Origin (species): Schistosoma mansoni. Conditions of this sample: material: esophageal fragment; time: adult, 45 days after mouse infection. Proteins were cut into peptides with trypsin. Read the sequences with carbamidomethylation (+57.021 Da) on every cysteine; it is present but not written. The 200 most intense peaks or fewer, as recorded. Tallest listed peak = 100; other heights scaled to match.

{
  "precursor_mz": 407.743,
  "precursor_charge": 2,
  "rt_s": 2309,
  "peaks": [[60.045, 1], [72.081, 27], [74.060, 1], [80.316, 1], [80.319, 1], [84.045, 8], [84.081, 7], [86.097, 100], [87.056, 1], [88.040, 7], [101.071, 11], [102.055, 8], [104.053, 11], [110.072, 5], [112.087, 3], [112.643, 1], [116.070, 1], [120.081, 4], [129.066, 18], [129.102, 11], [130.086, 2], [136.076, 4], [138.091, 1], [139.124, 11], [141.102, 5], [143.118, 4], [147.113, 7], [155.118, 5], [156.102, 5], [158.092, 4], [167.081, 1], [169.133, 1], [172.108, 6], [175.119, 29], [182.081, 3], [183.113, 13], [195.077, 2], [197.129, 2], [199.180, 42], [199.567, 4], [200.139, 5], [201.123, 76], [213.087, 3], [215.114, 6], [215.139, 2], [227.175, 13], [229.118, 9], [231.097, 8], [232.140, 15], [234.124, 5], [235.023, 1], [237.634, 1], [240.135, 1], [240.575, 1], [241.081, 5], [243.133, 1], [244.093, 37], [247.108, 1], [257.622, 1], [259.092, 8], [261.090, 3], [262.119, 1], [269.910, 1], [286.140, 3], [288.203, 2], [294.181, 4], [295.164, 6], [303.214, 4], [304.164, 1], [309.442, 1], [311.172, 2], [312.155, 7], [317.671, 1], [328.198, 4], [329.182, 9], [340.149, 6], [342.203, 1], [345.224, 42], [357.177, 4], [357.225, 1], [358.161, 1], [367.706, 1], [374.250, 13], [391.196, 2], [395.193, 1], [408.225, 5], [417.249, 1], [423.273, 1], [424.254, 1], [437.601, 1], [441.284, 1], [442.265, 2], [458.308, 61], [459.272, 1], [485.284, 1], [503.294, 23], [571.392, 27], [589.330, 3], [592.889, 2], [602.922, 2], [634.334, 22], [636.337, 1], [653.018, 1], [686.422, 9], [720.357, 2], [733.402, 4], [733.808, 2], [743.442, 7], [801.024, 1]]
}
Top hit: AGDLLIGR, 99%
Theoretical neutral mass: 813.4709 Da | Bond coverage: 7 of 7 | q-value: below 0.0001 | Measured neutral mass: 813.471 Da | Residues whose order the peaks leave open: none
Ion assignments:
86.10,immonium L/I
88.04,immonium D
101.07,a2
112.09,immonium R-NH3
129.07,b2
158.09,y1-NH3
175.12,y1
199.18,LL-CO internal
201.12,DL-CO internal
215.11,y2-NH3
227.18,LL internal
229.12,DL internal
232.14,y2
244.09,b3
286.14,GDL internal
328.20,y3-NH3
329.18,a4
342.20,DLL internal
345.22,y3
357.18,b4
441.28,y4-NH3
458.31,y4
571.39,y5
686.42,y6
743.44,y7